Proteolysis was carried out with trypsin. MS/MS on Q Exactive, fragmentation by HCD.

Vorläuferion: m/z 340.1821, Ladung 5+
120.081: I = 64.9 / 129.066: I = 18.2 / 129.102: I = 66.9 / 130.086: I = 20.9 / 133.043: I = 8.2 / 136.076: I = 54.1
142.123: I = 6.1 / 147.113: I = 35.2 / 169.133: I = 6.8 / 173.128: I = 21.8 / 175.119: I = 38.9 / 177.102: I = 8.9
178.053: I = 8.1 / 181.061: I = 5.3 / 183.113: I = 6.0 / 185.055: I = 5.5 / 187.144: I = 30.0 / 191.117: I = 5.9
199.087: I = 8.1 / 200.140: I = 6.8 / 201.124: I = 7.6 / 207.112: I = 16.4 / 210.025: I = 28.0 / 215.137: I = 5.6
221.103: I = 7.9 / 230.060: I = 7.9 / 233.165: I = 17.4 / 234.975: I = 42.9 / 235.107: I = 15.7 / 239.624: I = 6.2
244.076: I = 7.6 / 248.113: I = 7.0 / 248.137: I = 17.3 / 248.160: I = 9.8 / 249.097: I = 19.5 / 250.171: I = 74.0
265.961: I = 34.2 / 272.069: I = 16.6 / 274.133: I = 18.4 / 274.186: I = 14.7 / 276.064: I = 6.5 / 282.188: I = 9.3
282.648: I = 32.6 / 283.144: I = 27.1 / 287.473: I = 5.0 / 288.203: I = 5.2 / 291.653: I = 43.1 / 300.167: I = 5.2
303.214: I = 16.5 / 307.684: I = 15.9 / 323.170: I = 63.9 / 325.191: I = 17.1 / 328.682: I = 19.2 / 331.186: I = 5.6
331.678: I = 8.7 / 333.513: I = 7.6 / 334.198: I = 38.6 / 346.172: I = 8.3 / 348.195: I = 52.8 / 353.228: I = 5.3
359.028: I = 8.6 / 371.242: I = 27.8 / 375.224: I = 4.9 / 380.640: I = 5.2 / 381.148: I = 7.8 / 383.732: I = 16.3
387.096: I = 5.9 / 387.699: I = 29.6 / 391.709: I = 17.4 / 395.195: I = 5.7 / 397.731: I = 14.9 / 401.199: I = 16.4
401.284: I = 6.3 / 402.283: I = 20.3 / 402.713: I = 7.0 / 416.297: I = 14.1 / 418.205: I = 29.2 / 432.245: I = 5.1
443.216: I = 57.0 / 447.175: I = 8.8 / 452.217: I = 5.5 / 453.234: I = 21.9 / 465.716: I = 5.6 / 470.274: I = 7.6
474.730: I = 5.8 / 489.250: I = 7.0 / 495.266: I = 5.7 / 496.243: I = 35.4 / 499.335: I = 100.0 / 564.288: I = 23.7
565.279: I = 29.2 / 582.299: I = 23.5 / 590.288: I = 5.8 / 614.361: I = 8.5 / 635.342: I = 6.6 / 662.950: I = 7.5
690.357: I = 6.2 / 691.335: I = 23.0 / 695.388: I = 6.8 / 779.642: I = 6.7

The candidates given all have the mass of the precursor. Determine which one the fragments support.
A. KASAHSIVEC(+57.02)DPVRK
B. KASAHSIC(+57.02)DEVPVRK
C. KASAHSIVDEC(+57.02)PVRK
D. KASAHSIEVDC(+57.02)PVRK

The answer is A. Matched b and y ions by option: 17 for A, 12 for B, 14 for C and 13 for D.

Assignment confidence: very strong
Peak labels:
129.10,y(1)-H2O
130.09,y(1)-NH3
133.04,immonium C(cam)
147.11,y(1)
183.11,b(2)-NH3
200.14,b(2)
239.62,b(5)-NH3++
248.14,b(5)++
250.17,y(4)++
282.65,b(6)-H2O++
291.65,b(6)++
303.21,y(2)
307.68,y(5)++
348.20,b(7)++
353.23,internal-PVR
387.70,y(6)++
397.73,b(8)++
402.28,y(3)
443.22,y(7)-H2O++
452.22,y(7)++
495.27,b(5)
499.34,y(4)
564.29,b(6)-H2O
582.30,b(6)
614.36,y(5)
695.39,b(7)